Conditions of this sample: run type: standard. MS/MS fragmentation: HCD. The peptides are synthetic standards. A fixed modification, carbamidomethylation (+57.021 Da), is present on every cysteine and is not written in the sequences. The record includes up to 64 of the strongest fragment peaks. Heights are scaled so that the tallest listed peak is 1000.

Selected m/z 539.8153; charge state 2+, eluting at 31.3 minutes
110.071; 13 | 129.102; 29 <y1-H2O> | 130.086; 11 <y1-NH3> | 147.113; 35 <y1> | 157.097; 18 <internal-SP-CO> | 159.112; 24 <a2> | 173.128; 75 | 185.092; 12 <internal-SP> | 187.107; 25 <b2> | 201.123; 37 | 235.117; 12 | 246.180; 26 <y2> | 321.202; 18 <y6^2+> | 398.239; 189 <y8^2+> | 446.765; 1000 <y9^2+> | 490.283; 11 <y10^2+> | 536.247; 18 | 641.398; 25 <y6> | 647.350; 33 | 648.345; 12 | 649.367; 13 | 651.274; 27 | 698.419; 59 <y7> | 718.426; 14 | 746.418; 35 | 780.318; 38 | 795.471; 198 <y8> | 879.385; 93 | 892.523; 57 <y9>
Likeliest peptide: VSPPGPALNVK (confident, 99%)
Modified residues: none; Elemental formula: C49H83N13O14; Mass error: -2.0 ppm; Bond coverage: 7 of 10